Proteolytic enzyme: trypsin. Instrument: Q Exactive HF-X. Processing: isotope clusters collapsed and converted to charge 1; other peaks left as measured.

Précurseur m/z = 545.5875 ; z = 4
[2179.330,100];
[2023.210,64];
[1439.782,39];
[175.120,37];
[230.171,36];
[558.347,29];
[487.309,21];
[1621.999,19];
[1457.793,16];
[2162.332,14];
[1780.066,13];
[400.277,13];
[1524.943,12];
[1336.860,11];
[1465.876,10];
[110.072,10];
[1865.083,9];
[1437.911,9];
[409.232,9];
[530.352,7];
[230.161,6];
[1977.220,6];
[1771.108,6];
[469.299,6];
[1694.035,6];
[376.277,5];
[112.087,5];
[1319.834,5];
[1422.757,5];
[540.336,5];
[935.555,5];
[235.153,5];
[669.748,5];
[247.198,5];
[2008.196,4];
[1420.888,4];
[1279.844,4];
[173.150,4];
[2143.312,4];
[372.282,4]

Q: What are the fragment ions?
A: H immonium = 110.07; R-NH3 immonium = 112.09; y1 = 175.12; tag ion = 230.17; b2-H2O^2+ = 235.15; a1 = 372.28; b1 = 400.28; y3 = 409.23; b2-H2O = 469.30; b2 = 487.31; a3 = 530.35; b3-H2O = 540.34; b3 = 558.35; y7 = 1279.84; y8-NH3 = 1319.83; y8 = 1336.86; y9-NH3 = 1420.89; y9 = 1437.91; y10 = 1524.94; y11 = 1622.00; b11 = 1771.11; y13 = 1780.07; precursor = 2179.33

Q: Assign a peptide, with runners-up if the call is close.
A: [TMT6plex]-K[Acetyl]SAPSTGGVK[TMT6plex]K[TMT6plex]PHR (prob. 0.90)